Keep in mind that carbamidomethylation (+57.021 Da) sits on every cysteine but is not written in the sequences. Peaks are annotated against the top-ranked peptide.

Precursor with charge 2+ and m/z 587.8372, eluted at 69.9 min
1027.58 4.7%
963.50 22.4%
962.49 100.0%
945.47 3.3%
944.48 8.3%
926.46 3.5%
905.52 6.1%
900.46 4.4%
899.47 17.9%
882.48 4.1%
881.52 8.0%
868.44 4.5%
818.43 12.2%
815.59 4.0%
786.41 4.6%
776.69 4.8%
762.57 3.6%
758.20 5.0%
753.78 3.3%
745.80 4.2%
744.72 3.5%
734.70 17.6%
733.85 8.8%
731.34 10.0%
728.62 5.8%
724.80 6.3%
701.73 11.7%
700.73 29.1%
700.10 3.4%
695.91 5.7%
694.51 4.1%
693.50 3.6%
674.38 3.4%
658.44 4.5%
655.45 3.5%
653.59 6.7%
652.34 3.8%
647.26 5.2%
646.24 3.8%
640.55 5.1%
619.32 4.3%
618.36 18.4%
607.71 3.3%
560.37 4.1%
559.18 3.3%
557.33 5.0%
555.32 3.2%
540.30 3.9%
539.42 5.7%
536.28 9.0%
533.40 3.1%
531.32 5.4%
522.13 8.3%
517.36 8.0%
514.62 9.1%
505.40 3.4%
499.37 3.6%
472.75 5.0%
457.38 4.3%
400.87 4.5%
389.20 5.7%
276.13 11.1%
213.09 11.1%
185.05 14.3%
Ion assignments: 962.49 y9, 963.50 y9+i, 618.36 y5, 899.47 b9, 185.05 a2, 818.43 y7, 276.13 y2, 213.09 b2, 731.34 y6, 944.48 y9-18, 881.52 b9-18, 517.36 y4, 905.52 y8, 389.20 y3, 531.32 y10(2+), 557.33 b6, 1027.58 b10, 786.41 b8, 658.44 b7, 900.46 b9+i, 619.32 y5+i
Best match: LVGSSLTQLKE [firm]
Mods: none
Molecular formula: C51H91N13O18
Share of listed intensity explained: 54%
Protein match: 26S proteasome regulatory subunit rpn1 (rpn1, P87048)
Stretches of unproven order: none

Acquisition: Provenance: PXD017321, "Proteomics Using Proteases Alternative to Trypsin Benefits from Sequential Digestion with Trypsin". Organism(s): Schizosaccharomyces pombe OY26. Cells lysed in RIPA with protease inhibitors, short in-gel run on 4-12% Bis-Tris gel, reduction/alkylation, in-gel digestion (AspN or GluC, 16 h), C18 StageTip desalting; nanoLC C18 110 min gradient, Orbitrap Elite, top-20 CID in ion trap. The sample: strain: oy26; material: whole cell lysate; extract: in-gel digest with GluC. For digestion, Glu-C was used. Setup: LTQ Orbitrap Elite, CID. Fragment masses are of low resolution, good to about 0.5 m/z.